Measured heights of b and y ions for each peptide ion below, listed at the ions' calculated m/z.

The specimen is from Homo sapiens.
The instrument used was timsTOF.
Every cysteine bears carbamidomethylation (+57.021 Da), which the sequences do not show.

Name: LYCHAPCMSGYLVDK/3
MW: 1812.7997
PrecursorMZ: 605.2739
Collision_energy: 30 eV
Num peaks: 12
391.208 72 y7++
451.686 83 b7++
517.206 75 b8++
585.270 82 y10++
637.356 19 y5
645.281 100 b5
694.377 57 y6
781.409 88 y7
850.865 42 y14++
902.365 38 b7
912.450 81 y8
1169.533 50 y10

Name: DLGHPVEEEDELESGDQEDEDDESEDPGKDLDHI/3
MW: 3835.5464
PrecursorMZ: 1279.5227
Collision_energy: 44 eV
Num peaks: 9
286.140 52 b3
423.199 54 b4
619.320 61 b6
625.762 100 b11++
748.362 47 b7
797.415 29 y7
894.468 35 y8
1241.978 99 b22++
1416.060 49 y25++

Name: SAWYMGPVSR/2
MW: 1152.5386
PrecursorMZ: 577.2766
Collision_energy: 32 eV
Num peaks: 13
262.151 5 y2
345.156 21 b3
361.219 6 y3
458.272 12 y4
508.219 33 b4
515.294 85 y5
639.260 12 b5
646.334 100 y6
696.281 16 b6
809.397 71 y7
979.434 2 b9
995.477 11 y8
1066.514 13 y9

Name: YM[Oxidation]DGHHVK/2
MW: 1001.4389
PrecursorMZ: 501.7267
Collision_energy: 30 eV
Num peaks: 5
383.240 66 y3
577.320 100 y5
620.213 54 b5
692.347 63 y6
839.383 22 y7

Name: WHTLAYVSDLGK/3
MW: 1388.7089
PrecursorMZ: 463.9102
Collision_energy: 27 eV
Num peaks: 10
309.676 60 y6++
317.218 47 y3
324.146 53 b2
425.193 39 b3
519.277 42 y5
538.277 69 b4
609.314 37 b5
618.346 100 y6
772.378 13 b6
781.409 43 y7

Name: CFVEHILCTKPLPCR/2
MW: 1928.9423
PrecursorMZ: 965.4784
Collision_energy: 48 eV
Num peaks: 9
308.106 55 b2
432.202 43 y3
536.217 60 b4
642.339 42 y5
673.276 100 b5
786.360 46 b6
1031.512 43 y8
1144.597 45 y9
1257.681 26 y10

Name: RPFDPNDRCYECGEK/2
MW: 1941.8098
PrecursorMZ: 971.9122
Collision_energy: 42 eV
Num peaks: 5
516.257 100 b4
727.352 13 b6
842.379 100 b7
1101.445 91 y8
1427.568 14 y11

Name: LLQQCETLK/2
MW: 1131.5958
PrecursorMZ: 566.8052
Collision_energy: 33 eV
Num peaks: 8
260.197 52 y2
355.234 67 b3
361.245 33 y3
650.318 51 y5
778.376 52 y6
873.413 37 b7
906.435 100 y7
1019.519 36 y8

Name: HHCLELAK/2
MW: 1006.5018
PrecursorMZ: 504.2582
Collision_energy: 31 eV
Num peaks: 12
218.150 14 y2
275.125 13 b2
331.234 34 y3
435.156 20 b3
460.277 34 y4
548.240 23 b4
573.361 15 y5
677.282 100 b5
733.391 31 y6
790.366 39 b6
861.404 18 b7
870.450 6 y7

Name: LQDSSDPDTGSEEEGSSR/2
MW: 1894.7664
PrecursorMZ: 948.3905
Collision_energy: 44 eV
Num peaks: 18
262.151 54 y2
349.183 69 y3
357.177 72 b3
406.204 76 y4
444.209 76 b4
531.241 100 b5
535.247 42 y5
646.268 85 b6
664.290 52 y6
793.332 55 y7
858.348 62 b8
880.364 47 y8
937.386 100 y9
1038.433 40 y10
1232.491 37 b12
1250.513 8 y12
1539.604 42 y15
1654.631 58 y16

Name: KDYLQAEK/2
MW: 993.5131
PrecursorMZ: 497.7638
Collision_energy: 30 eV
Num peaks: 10
347.193 31 y3
407.193 87 b3
475.251 81 y4
520.277 62 b4
588.335 23 y5
648.335 28 b5
719.372 59 b6
751.398 100 y6
848.415 65 b7
866.425 60 y7

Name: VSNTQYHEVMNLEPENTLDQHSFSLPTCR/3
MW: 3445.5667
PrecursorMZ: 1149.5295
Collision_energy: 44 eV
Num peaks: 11
530.257 99 b5
533.250 55 y4
708.832 98 b12++
830.379 35 b7
838.396 51 y14++
943.423 90 b16++
967.467 40 y8
1129.529 100 y19++
1195.049 56 y20++
1401.127 44 b24++
1545.700 62 b13